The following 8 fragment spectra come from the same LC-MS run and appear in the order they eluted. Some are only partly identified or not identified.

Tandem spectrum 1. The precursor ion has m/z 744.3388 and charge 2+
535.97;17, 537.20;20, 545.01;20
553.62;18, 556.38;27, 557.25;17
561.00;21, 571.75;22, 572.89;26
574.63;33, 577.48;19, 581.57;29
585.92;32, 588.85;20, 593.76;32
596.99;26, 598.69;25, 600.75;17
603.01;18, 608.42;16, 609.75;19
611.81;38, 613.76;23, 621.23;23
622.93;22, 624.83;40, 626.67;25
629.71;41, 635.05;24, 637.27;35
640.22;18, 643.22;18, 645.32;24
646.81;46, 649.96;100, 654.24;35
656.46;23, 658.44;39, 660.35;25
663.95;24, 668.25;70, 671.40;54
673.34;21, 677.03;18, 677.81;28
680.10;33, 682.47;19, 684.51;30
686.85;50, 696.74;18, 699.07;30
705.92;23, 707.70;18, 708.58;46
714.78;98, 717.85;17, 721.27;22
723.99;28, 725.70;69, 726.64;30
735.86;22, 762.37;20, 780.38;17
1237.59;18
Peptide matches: none found

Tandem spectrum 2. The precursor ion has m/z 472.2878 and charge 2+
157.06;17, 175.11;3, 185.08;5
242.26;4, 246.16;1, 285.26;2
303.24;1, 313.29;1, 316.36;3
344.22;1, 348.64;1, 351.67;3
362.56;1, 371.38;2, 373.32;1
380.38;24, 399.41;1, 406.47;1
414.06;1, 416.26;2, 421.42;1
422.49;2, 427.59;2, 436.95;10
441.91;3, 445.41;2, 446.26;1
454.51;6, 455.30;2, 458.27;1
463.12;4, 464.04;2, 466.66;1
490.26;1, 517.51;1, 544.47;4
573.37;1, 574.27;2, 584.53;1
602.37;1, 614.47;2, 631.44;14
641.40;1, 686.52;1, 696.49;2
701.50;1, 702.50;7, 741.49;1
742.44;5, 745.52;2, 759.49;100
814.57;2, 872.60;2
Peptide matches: {"AIGKLSQAR": "90%"}
Modifications: none
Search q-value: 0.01
Peak labels: 175.11 is y(1) | 574.27 is y(5) | 702.50 is y(6) | 351.67 is y(6)(2+) | 759.49 is y(7) | 380.38 is y(7)(2+) | 436.95 is y(8)(2+) | 185.08 is b(2) | 242.26 is b(3) | 742.44 is y(7)-NH3 | 371.38 is y(7)-H2O(2+) | 157.06 is a(2) or y(1)-H2O

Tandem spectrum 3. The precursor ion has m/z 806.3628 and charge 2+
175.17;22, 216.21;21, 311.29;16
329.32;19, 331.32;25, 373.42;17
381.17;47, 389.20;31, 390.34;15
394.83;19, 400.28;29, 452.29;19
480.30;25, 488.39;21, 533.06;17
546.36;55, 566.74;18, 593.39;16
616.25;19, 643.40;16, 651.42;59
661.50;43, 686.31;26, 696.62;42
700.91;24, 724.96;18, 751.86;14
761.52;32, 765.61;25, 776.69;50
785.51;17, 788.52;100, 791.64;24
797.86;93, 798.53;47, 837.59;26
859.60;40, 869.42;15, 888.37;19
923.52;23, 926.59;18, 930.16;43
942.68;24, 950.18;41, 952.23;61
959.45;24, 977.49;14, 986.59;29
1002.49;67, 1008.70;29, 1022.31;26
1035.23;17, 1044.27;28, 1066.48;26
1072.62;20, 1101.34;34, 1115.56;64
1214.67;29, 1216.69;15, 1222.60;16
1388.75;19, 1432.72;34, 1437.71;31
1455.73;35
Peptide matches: {"YGC[Carbamidomethyl]VINEDDRASGR": "99%"}
Modifications: carbamidomethylation on C3
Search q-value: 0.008
Peak labels: 175.17 is y(1) | 390.34 is y(4) | 546.36 is y(5) | 661.50 is y(6) | 696.62 is y(12)(2+) | 724.96 is y(13)(2+) | 381.17 is b(3) | 480.30 is b(4) | 593.39 is b(5) | 1066.48 is b(9) | 1222.60 is b(10) | 1437.71 is b(13) | 643.40 is y(6)-H2O | 1002.49 is y(9)-NH3 | 1115.56 is y(10)-NH3 | 1214.67 is y(11)-NH3 | 452.29 is a(4) | 923.52 is a(8)

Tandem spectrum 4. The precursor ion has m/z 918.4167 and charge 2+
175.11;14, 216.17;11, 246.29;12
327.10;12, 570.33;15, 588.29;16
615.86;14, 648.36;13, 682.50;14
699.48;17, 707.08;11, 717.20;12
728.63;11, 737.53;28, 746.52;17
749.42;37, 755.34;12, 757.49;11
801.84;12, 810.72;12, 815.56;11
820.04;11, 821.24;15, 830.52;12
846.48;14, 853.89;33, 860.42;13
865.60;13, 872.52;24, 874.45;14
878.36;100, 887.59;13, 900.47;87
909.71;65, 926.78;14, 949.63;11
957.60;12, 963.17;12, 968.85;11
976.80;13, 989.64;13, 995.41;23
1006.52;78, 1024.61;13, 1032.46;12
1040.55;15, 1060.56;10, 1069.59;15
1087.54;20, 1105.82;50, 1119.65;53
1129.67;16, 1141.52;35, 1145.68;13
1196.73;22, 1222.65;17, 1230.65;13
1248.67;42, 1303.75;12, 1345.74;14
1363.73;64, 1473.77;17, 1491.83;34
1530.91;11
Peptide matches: no peptide assigned

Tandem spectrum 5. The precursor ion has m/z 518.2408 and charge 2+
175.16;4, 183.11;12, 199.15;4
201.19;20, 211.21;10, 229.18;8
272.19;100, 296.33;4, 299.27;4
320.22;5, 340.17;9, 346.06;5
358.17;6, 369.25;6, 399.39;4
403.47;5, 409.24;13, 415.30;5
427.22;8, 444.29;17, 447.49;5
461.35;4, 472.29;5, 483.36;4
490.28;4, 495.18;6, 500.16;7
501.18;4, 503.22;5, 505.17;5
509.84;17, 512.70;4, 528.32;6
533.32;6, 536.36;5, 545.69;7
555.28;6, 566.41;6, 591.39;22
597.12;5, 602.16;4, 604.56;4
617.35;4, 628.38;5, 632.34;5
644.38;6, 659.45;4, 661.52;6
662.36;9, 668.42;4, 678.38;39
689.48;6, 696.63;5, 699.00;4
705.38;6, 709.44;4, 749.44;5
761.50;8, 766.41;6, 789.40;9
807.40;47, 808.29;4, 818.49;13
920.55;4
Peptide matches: {"EVESFGDPR": "95%"}
Modifications: none
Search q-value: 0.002
Peak labels: 175.16 is y(1) | 272.19 is y(2) | 444.29 is y(4) | 591.39 is y(5) | 678.38 is y(6) | 807.40 is y(7) | 229.18 is b(2) | 358.17 is b(3) | 369.25 is y(3)-H2O | 789.40 is y(7)-H2O | 211.21 is b(2)-H2O | 340.17 is b(3)-H2O | 201.19 is a(2) | 427.22 is b(4)-H2O or y(4)-NH3 | 808.29 is y(7) 13C

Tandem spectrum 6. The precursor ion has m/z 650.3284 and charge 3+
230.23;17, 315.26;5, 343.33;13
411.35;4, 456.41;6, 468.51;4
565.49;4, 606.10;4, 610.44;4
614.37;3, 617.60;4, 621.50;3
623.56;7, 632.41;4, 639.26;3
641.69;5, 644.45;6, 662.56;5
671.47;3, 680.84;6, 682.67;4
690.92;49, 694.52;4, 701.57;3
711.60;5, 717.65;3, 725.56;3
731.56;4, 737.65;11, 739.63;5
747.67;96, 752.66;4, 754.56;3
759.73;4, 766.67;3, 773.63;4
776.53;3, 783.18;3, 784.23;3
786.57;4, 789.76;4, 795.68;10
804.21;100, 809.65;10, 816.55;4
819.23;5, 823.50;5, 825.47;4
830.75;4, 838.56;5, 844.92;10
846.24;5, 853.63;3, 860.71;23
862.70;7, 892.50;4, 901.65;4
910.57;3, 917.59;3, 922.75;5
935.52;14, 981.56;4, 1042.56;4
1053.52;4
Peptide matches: {"DNIILGNRTEEEIYNR": "99%"}
Modifications: none
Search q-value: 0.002
Peak labels: 565.49 is y(4) | 694.52 is y(5) | 823.50 is y(6) | 1053.52 is y(8) | 662.56 is y(10)(2+) | 690.92 is y(11)(2+) | 747.67 is y(12)(2+) | 804.21 is y(13)(2+) | 860.71 is y(14)(2+) | 917.59 is y(15)(2+) | 230.23 is b(2) | 343.33 is b(3) | 456.41 is b(4) | 935.52 is y(7)-NH3 | 315.26 is a(3)

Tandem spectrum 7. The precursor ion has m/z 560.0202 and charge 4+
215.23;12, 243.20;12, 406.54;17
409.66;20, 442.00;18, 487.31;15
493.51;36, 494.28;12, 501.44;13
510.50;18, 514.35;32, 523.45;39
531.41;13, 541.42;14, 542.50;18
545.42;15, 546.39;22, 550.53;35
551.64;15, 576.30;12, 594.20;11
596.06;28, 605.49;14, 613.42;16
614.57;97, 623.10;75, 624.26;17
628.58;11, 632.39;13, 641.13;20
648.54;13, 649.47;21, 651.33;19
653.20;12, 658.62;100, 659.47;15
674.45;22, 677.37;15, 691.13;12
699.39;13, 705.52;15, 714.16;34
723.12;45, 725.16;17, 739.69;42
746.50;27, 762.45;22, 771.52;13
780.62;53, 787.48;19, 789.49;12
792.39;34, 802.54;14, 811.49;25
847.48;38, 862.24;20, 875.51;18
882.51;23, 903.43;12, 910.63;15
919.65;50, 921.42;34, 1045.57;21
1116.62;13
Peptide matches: {"LEGVDYDEAQAYAHELERK as its M+1 isotope": "90%"}
Modifications: none
Peak labels: 545.42 is y(4) | 674.45 is y(5) | 811.49 is y(6) | 882.51 is y(7) | 442.00 is y(7)(2+) | 1045.57 is y(8) | 523.45 is y(8)(2+) | 1116.62 is y(9) | 623.10 is y(10)(2+) | 658.62 is y(11)(2+) | 723.12 is y(12)(2+) | 780.62 is y(13)(2+) | 862.24 is y(14)(2+) | 919.65 is y(15)(2+) | 243.20 is b(2) | 514.35 is b(5) | 677.37 is b(6) | 792.39 is b(7) | 921.42 is b(8) | 215.23 is a(2)

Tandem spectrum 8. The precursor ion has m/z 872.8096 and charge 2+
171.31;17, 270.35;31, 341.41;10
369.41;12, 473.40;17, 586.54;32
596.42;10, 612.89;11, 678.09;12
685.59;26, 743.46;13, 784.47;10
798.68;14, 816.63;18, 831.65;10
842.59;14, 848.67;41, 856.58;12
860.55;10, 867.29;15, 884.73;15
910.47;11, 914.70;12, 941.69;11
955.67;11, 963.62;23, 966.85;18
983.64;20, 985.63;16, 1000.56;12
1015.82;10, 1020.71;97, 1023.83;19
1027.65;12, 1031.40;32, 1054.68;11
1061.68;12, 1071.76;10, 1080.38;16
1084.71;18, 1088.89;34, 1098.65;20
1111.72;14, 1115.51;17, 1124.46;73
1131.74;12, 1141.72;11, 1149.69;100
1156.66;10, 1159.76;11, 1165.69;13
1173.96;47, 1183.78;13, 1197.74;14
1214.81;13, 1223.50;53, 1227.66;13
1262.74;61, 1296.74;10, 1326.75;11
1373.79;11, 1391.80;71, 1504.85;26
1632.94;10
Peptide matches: unknown

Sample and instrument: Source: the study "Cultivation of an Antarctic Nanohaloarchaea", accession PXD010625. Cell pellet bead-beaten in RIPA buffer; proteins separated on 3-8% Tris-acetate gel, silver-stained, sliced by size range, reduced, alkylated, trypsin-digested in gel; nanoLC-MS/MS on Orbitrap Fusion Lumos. Experimental condition: run type: fraction series; organism: Candidatus Nanohaloarchaeum antarcticus with Halorubrum lacusprofundi (enrichment co-culture); material: cells (whole cell protein extract); extract: SDS-PAGE gel slice, in-gel trypsin digest; fraction: gel slice 52-95 kDa. Cleavage enzyme: trypsin. Instrument | Orbitrap Fusion Lumos. Expect fragment mass errors of up to 0.5 m/z.